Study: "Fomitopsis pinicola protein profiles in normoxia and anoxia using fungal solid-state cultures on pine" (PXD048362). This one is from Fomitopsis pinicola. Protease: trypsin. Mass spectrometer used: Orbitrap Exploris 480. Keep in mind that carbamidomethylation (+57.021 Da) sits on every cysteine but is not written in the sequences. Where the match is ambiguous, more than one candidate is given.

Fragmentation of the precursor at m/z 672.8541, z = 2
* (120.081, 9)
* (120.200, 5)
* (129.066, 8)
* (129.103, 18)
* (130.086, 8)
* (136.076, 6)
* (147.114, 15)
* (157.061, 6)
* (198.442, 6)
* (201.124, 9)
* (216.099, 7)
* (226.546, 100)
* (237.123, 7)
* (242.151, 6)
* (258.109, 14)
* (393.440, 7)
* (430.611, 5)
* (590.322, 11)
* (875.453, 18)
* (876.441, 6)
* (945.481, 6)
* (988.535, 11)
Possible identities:
1) AGEVLSEVNDAIK [90%]
Elemental formula: C57H97N15O22
Precursor mass error: +0.3 ppm
Bond coverage: 5 of 12
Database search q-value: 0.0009
What each peak is:
b2 129.066
y1-H2O 129.103
y1-NH3 130.086
y1 147.114
b3 258.109
y8 875.453
y9 988.535